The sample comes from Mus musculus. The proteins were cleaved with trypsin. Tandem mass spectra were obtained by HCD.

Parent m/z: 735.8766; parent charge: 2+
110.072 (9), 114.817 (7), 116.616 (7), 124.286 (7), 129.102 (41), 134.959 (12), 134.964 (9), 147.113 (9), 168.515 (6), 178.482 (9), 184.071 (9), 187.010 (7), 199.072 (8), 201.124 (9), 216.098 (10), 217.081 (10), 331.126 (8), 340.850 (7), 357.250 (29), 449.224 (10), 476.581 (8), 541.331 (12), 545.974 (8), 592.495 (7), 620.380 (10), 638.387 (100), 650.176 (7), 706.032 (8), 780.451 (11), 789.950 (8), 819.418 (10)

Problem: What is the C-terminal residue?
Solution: That is lysine (K).

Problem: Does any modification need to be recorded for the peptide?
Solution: No, none.

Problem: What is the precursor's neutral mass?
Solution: Multiplying (m/z − 1.00728) by 2 gives a neutral mass of 1469.739 Da.

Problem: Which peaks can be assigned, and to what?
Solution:
147.113 → y1 +K
357.250 → y3 +PL
541.331 → y5 +PS
638.387 → y6 +P
780.451 → y8 +AA
217.081 → b2 +DT
331.126 → b3 +N
129.102 → y1-18
620.380 → y6-18
199.072 → b2-18
216.098 → int TN

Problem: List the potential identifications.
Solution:
- DTNSTTAAAPPSPLK [99%]

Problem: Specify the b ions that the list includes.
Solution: b2 and b3.